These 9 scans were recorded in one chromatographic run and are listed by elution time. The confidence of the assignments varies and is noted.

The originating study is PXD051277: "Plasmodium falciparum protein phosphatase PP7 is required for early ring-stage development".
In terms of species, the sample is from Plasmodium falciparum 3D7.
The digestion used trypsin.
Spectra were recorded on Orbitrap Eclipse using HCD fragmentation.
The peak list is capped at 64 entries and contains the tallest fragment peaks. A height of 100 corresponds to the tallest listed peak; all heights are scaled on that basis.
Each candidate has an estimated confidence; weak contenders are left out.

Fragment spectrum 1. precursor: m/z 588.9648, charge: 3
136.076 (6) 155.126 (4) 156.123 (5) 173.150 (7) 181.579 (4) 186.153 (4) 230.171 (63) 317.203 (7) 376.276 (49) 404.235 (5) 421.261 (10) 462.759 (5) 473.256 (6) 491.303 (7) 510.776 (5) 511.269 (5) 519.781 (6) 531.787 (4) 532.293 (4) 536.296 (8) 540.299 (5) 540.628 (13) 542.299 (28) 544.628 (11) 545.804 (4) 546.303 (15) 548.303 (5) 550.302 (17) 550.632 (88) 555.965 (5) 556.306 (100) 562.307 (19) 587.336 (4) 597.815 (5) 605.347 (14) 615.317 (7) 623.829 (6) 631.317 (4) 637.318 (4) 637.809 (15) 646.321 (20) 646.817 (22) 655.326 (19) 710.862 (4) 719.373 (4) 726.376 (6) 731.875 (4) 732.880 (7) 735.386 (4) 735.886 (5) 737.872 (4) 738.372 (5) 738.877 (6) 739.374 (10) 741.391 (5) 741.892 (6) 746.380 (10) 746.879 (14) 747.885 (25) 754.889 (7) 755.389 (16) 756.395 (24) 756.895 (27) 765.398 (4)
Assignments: [(136.076, "immonium Y"), (230.171, "cleaved tag"), (317.203, "b1"), (376.276, "y1"), (404.235, "b2"), (462.759, "y5++"), (473.256, "b3-H3PO4"), (491.303, "y2"), (510.776, "y6-H2O++"), (511.269, "y6-NH3++"), (519.781, "y6++"), (531.787, "b7-H3PO4++"), (532.293, "b7-H3PO4++ 13C"), (556.306, "p-H3PO4+++"), (587.336, "y3-H2O"), (605.347, "y3"), (646.321, "b9-H3PO4++")]
Candidates:
  (tmt)-SSS(ph)RNYRNDK(tmt) | strong, 90%
  (tmt)-SS(ph)SRNYRNDK(tmt) | very weak, 10%
Formula: C64[13C]8H120N21[15N]2O26P
Explained intensity: 37%
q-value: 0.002
From protein: Btz domain-containing protein (PF3D7_1415400, Q8ILU2)
Order not fixed by the main ion series: S3-R4, Y6-R7

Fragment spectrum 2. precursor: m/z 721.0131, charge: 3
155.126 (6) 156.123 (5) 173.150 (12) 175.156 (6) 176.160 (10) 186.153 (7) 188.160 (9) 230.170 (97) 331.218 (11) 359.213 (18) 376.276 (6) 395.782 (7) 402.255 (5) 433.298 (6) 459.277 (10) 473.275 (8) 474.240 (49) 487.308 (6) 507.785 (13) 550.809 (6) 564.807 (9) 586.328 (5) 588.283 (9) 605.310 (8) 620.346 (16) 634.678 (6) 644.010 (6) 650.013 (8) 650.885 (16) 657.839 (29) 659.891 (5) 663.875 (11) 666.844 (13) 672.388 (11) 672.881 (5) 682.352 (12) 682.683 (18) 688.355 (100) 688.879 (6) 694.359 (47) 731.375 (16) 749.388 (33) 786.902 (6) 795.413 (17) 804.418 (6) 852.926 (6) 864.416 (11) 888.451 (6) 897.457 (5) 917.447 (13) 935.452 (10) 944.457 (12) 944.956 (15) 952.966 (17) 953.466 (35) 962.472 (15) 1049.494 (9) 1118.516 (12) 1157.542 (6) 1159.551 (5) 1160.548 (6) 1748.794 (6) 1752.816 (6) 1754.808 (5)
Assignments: [(230.170, "cleaved tag"), (331.218, "a1"), (359.213, "b1"), (473.275, "b4++"), (474.240, "b2"), (487.308, "EK(tmt) internal"), (507.785, "b5-H3PO4++"), (564.807, "b6-H3PO4++"), (588.283, "b3"), (620.346, "y3"), (657.839, "b8-H3PO4++"), (688.355, "p-H3PO4+++"), (731.375, "y4-H2O"), (749.388, "y4"), (795.413, "y10-H3PO4++"), (852.926, "y11-H3PO4++"), (864.416, "y5"), (917.447, "y6-H2O"), (935.452, "y6"), (1049.494, "y7"), (1118.516, "y8-H3PO4")]
Candidates:
  (tmt)-EDNK(tmt)S(ph)NADEK(tmt)ED | very strong, 99%
Formula: C77[13C]12H145N19[15N]3O37P
Explained intensity: 54%
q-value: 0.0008
From protein: Splicing factor U2AF small subunit, putative (PF3D7_1119300, Q8IIH4)
Order not fixed by the main ion series: K10-D12

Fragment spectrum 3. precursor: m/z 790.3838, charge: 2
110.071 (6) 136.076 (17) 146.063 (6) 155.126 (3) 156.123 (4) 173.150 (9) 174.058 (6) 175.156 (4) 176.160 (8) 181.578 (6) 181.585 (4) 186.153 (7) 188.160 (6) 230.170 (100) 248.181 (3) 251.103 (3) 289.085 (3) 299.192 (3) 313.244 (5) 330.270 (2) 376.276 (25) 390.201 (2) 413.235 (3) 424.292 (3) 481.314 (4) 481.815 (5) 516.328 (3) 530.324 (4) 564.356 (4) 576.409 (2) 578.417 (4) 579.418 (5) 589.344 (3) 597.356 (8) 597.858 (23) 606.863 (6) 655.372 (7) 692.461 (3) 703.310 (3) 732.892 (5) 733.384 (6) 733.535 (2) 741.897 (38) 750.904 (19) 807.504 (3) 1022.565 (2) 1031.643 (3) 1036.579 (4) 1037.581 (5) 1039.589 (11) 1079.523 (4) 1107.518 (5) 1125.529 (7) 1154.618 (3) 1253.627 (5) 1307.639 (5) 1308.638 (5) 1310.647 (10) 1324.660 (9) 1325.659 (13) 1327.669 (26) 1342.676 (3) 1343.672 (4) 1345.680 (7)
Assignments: [(136.076, "immonium Y"), (146.063, "a1"), (174.058, "b1"), (230.170, "cleaved tag"), (289.085, "b2"), (376.276, "y1"), (481.314, "y4++"), (481.815, "y4++ 13C"), (597.356, "y6-H3PO4++"), (733.535, "y2")]
Candidates:
  (ac)-MDYS(ph)NNK(tmt)K(tmt) | strong, 85%
Formula: C59[13C]8H109N14[15N]2O23PS
Explained intensity: 33%
From protein: Serine/threonine protein kinase, putative (PF3D7_1145200, Q8IHR5)
Order not fixed by the main ion series: Y3-S4

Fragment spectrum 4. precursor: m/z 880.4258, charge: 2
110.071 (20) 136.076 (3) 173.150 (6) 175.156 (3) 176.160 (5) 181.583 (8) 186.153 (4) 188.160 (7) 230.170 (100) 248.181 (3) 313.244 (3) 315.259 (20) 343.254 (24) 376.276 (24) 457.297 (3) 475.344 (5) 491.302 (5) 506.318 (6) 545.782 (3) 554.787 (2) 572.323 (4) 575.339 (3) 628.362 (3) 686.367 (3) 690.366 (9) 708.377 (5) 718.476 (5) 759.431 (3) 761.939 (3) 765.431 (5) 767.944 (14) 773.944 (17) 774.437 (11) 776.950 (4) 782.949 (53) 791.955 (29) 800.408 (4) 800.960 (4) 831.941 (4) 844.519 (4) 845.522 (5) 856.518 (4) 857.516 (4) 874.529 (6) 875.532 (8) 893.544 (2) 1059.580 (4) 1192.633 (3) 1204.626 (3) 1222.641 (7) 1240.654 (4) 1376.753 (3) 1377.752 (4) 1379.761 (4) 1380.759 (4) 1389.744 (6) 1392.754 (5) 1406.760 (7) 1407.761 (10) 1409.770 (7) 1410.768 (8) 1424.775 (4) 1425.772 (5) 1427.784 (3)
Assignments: [(136.076, "immonium Y"), (230.170, "cleaved tag"), (315.259, "a1"), (343.254, "b1"), (376.276, "y1"), (475.344, "y2"), (506.318, "b2"), (575.339, "b3-H3PO4"), (690.366, "b4-H3PO4"), (718.476, "y4"), (874.529, "y6-H3PO4")]
Candidates:
  (tmt)-IYS(ph)DS(ph)SSRVK(tmt) | weak, 50%
  (tmt)-IYS(ph)DSS(ph)SRVK(tmt) | weak, 40%
From protein: VPS13 domain-containing protein, putative (PF3D7_1346400, C0H5H6)

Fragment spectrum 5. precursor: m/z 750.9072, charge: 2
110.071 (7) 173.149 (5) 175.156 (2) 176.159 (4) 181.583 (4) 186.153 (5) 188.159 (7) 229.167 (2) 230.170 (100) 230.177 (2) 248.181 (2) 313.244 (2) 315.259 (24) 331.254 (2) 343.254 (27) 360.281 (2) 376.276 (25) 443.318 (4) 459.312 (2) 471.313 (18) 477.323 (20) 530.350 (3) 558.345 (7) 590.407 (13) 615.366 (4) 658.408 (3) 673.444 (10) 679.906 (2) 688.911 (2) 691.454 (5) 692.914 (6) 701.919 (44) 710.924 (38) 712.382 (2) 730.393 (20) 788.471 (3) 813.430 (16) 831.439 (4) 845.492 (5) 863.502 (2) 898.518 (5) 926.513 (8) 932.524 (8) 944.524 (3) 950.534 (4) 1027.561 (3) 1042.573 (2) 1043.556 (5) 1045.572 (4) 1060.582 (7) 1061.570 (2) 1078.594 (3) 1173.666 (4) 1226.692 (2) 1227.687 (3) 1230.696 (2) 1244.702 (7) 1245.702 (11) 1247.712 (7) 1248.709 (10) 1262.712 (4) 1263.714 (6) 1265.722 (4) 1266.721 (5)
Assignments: [(230.170, "cleaved tag"), (315.259, "a1"), (343.254, "b1"), (376.276, "y1"), (443.318, "a2"), (459.312, "y2-H2O"), (471.313, "b2"), (477.323, "y2"), (530.350, "a3"), (558.345, "b3"), (590.407, "y3"), (615.366, "b4"), (673.444, "y4-H3PO4"), (701.919, "p-H3PO4++"), (712.382, "b5-H2O"), (730.393, "b5"), (788.471, "y5-H3PO4"), (813.430, "b6-H3PO4"), (845.492, "y6-H3PO4"), (926.513, "b7-H3PO4"), (932.524, "y7-H3PO4"), (1027.561, "b8-H3PO4"), (1060.582, "y8-H3PO4")]
Candidates:
  (tmt)-IQSGDT(ph)ITK(tmt) | very strong, 98%
Formula: C56[13C]8H112N13[15N]2O23P
Explained intensity: 65%
From protein: Eukaryotic translation initiation factor 3 subunit A (PF3D7_1212700, Q8I5S6)
Order not fixed by the main ion series: none

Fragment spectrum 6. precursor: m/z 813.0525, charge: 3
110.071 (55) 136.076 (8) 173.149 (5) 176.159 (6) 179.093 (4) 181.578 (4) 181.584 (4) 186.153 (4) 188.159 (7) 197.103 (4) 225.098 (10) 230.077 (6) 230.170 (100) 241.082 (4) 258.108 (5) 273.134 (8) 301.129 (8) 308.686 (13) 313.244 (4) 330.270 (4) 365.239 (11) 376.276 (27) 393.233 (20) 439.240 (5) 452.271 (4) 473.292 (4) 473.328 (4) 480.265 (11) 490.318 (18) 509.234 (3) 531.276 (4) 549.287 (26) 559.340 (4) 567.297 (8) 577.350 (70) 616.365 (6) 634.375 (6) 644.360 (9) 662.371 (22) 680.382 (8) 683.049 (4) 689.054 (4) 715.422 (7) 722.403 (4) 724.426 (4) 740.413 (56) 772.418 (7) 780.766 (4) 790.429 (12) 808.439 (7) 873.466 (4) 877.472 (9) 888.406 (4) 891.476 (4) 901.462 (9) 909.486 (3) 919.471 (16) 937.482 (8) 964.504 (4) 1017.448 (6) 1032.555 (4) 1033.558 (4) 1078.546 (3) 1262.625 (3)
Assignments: [(110.071, "immonium H"), (136.076, "immonium Y"), (197.103, "SH-CO internal"), (225.098, "SH internal"), (230.077, "ND internal"), (230.170, "cleaved tag"), (258.108, "QE internal"), (273.134, "HY-CO internal"), (301.129, "HY internal"), (365.239, "a1"), (376.276, "y1"), (393.233, "b1"), (439.240, "y5++"), (452.271, "a2"), (473.292, "y2-NH3"), (480.265, "b2"), (490.318, "y2"), (549.287, "b3-H3PO4"), (559.340, "y3-H2O"), (577.350, "y3"), (662.371, "b4-H3PO4"), (722.403, "y4-H2O"), (740.413, "y4"), (790.429, "b5-H3PO4"), (877.472, "y5"), (888.406, "b5"), (919.471, "b6-H3PO4"), (964.504, "y6"), (1017.448, "b6"), (1032.555, "b7-H3PO4"), (1033.558, "b7-H3PO4 13C"), (1078.546, "y7")]
Candidates:
  (tmt)-YSS(ph)IQEINDNSHYSNK(tmt) | very strong, 98%
Formula: C96[13C]8H160N25[15N]2O38P
Explained intensity: 76%
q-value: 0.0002
From protein: Putative E3 ubiquitin-protein ligase protein PFF1365c (PFF1365c, C6KTB7)
Order not fixed by the main ion series: S3-Q5, I7-D9

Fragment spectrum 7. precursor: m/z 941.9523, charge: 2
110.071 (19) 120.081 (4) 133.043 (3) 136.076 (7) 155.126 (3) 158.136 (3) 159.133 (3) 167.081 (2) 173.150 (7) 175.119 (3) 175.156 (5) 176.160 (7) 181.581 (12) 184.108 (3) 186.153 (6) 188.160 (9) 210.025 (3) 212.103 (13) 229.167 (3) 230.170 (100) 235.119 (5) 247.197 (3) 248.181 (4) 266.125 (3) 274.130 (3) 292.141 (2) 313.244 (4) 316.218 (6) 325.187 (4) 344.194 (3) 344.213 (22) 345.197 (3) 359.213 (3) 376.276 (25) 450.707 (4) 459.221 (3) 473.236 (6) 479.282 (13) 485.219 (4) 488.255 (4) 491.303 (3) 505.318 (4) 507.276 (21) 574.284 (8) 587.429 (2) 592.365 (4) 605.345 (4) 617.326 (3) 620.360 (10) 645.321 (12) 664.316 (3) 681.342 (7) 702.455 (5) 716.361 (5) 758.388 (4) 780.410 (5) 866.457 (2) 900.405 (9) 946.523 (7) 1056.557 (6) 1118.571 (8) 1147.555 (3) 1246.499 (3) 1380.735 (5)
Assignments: [(120.081, "immonium F"), (136.076, "immonium Y"), (230.170, "cleaved tag"), (316.218, "a1"), (344.213, "b1"), (376.276, "y1"), (479.282, "a2"), (491.303, "y2"), (507.276, "b2"), (592.365, "a3"), (605.345, "y3"), (620.360, "b3"), (866.457, "y5")]
Candidates:
  (tmt)-NYIT(ph)SENFNDK(tmt) | weak, 50%
  (tmt)-NYITS(ph)ENFNDK(tmt) | weak, 50%
From protein: Phosphatidylinositol transfer protein, putative (PF3D7_1351000, Q8IDI9)

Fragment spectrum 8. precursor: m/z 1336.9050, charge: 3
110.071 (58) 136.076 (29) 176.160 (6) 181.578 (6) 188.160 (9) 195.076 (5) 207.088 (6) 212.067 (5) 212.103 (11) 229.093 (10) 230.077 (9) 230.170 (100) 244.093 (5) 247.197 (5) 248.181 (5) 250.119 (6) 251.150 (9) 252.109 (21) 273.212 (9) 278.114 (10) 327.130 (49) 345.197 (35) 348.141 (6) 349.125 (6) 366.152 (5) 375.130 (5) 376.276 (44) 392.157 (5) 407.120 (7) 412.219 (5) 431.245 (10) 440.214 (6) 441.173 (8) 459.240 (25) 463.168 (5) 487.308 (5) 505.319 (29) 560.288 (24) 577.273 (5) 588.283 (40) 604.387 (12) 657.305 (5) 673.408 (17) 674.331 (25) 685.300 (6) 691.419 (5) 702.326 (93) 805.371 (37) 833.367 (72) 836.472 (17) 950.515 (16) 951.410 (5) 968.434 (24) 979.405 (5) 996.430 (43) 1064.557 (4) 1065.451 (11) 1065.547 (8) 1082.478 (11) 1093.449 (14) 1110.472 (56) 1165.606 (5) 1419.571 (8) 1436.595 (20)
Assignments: [(110.071, "immonium H"), (136.076, "immonium Y"), (212.103, "NP internal"), (229.093, "NN internal"), (230.077, "ND internal"), (230.170, "cleaved tag"), (244.093, "NE internal"), (250.119, "YN-CO internal"), (251.150, "IH internal"), (252.109, "HN internal"), (278.114, "YN internal"), (327.130, "PND internal"), (345.197, "b1"), (366.152, "HNN internal"), (376.276, "y1"), (392.157, "NNY internal"), (431.245, "a2"), (440.214, "PNDI internal"), (441.173, "NPND internal"), (459.240, "b2"), (487.308, "y2-H2O"), (505.319, "y2"), (560.288, "a3"), (577.273, "PNDIH internal"), (588.283, "b3"), (604.387, "y3"), (673.408, "y4-H3PO4"), (674.331, "a4"), (685.300, "b4-NH3"), (702.326, "b4"), (805.371, "a5"), (833.367, "b5"), (836.472, "y5-H3PO4"), (950.515, "y6-H3PO4"), (968.434, "a6"), (979.405, "b6-NH3"), (996.430, "b6"), (1064.557, "y7-H3PO4"), (1082.478, "a7"), (1093.449, "b7-NH3"), (1110.472, "b7"), (1165.606, "y8-H3PO4"), (1419.571, "b10-NH3"), (1436.595, "b10")]
Candidates:
  (tmt)-DNENMYNPNDIHNNNYNNYYTNNYS(ph)VEK(tmt) | very strong, 99%
Formula: C163[13C]8H245N44[15N]2O62PS
Explained intensity: 89%
From protein: Inner membrane complex protein 1e, putative (PF3D7_0304100, O97229)
Order not fixed by the main ion series: P8-D10, I11-S25

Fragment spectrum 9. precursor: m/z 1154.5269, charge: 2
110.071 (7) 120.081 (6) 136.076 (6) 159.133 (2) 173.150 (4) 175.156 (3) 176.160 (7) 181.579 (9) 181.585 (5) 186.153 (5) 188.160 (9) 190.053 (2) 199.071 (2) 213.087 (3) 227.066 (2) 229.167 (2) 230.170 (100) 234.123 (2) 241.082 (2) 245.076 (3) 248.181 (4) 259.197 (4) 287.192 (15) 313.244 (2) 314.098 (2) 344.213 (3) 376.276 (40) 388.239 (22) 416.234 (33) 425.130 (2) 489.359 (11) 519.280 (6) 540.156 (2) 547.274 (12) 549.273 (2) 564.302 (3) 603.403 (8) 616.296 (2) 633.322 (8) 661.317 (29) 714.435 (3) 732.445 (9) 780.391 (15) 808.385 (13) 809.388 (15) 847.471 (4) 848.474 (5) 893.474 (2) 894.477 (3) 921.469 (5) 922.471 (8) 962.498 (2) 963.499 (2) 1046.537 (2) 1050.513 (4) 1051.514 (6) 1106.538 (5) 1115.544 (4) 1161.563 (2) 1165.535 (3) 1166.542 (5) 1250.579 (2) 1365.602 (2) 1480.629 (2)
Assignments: [(120.081, "immonium F"), (227.066, "ED-H2O internal"), (230.170, "cleaved tag"), (245.076, "ED internal"), (259.197, "a1"), (287.192, "b1"), (376.276, "y1"), (388.239, "a2"), (416.234, "b2"), (489.359, "y2"), (519.280, "a3"), (547.274, "b3"), (603.403, "y3"), (633.322, "a4"), (661.317, "b4"), (714.435, "y4-H2O"), (732.445, "y4"), (780.391, "a5"), (808.385, "b5"), (847.471, "y5"), (893.474, "a6"), (921.469, "b6"), (962.498, "y6"), (963.499, "y6 13C"), (1050.513, "b7"), (1165.535, "b8")]
Candidates:
  (tmt)-GEMNFLEDT(ph)DDENLK(tmt) | very strong, 99%
Formula: C89[13C]8H153N20[15N]2O38PS
Explained intensity: 70%
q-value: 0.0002
From protein: Zinc finger protein, putative (PF3D7_1433400, Q8ILC9)
Order not fixed by the main ion series: none